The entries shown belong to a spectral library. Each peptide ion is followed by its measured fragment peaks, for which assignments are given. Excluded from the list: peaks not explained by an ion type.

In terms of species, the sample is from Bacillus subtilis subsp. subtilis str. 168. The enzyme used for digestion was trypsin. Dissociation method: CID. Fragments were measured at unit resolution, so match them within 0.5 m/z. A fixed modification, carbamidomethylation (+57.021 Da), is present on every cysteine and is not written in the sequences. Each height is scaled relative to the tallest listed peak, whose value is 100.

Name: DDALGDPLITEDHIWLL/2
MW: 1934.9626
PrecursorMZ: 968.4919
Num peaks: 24
415.2 7 b4
587.3 12 b6
796.6 10 y6
797.5 14 b8
818.2 11 y14^2
846.6 51 b15^2
853.7 8 y15^2
892.5 9 b9-H2O
903.2 100 b16^2
910.5 49 b9
911.5 15 b9+i
925.6 13 y7
1011.6 10 b10
1026.6 70 y8
1027.7 21 y8+i
1139.7 18 y9
1349.8 54 y11
1350.9 26 y11+i
1464.9 9 y12
1505.8 11 b14
1521.9 22 y13
1522.9 17 y13+i
1691.9 11 b15
1692.9 8 b15+i
ID confidence: firm

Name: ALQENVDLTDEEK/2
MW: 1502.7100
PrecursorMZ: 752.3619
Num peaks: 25
405.3 7 y3
520.3 23 y4
539.4 9 b5-NH3
621.4 41 y5
622.4 11 y5+i
651.6 57 y11-H2O^2
655.5 30 b6
656.5 12 b6+i
660.5 71 y11^2
734.5 47 y6
735.4 28 y6+i
743.5 28 parent-H2O^2
831.7 7 y7-H2O
849.5 100 y7
850.5 34 y7+i
883.6 10 b8
884.5 7 b8+i
948.5 25 y8
949.5 11 y8+i
984.7 15 b9
1062.7 29 y9
1063.6 15 y9+i
1191.7 34 y10
1192.7 15 y10+i
1319.8 9 y11
ID confidence: firm

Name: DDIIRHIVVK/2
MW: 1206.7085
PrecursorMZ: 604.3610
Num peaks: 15
246.1 17 y2
345.3 13 y3
432.4 43 b7^2
458.6 10 y4
481.9 100 b8^2
489.6 66 y8^2
531.5 51 b9^2
547.1 67 y9^2
585.4 14 a5
750.4 22 b6
863.7 22 b7
962.7 65 b8
963.7 23 b8+i
1061.7 42 b9
1062.7 14 b9+i
ID confidence: firm

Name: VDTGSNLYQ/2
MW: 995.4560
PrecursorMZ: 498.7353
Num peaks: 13
288.2 12 a3
310.1 55 y2
423.2 31 y3
442.2 16 b5-H2O
460.2 15 b5
490.0 100 parent-H2O^2
537.3 20 y4
574.3 27 b6
624.1 58 y5
669.3 20 b7-H2O
687.4 57 b7
832.5 14 b8-H2O
850.4 46 b8
ID confidence: firm